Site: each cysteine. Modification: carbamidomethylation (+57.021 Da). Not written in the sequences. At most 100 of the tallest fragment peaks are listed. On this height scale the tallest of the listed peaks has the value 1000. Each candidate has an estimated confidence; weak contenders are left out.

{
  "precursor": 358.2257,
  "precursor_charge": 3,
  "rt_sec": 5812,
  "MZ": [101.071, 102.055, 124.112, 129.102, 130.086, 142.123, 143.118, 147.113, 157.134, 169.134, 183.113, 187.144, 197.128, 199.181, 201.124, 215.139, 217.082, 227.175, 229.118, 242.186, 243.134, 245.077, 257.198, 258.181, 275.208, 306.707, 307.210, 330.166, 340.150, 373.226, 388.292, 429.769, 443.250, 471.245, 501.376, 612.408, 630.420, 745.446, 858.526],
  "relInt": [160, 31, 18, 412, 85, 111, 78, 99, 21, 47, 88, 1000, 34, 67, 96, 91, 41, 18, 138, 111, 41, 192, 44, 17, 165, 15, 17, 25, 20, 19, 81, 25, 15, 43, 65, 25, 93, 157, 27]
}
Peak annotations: a2 at 187.144, y1-H2O at 129.102, internal-DE at 245.077, y2 at 275.208, y6 at 745.446, internal-LD at 229.118, internal-LK at 242.186, y1 at 147.113, internal-LD-CO at 201.124, y5 at 630.420, b2 at 215.139, y1-NH3 at 130.086, y3 at 388.292, internal-IL-CO at 199.181, y4 at 501.376, y2-H2O at 257.198, internal-ILDE at 471.245, internal-EL at 243.134, internal-DE-CO at 217.082, b2-H2O at 197.128, imm(E) at 102.055, y7 at 858.526, y5-H2O at 612.408, y7(2+) at 429.769, y6(2+) at 373.226, internal-IL at 227.175, y2-NH3 at 258.181, y5-H2O(2+) at 306.707, b4 at 443.250
Proposed peptides: {"TILDELLKK": 0.99}
Mods: none
Chemical formula: C49H89N11O15
Matched intensity: 85%
Bond coverage: 7 of 8
Protein: UDP-glucuronosyltransferase (Ugt2b34, Q8K154)
Species: Mus musculus
Observed mass: 1071.655 Da
Order not shown by the fragments: T1-I2

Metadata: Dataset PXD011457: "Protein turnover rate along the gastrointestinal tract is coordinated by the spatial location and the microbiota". Sample from Mus musculus. The sample: fraction: SAX fraction pH 11. The protease used was trypsin. The data were collected using HCD fragmentation.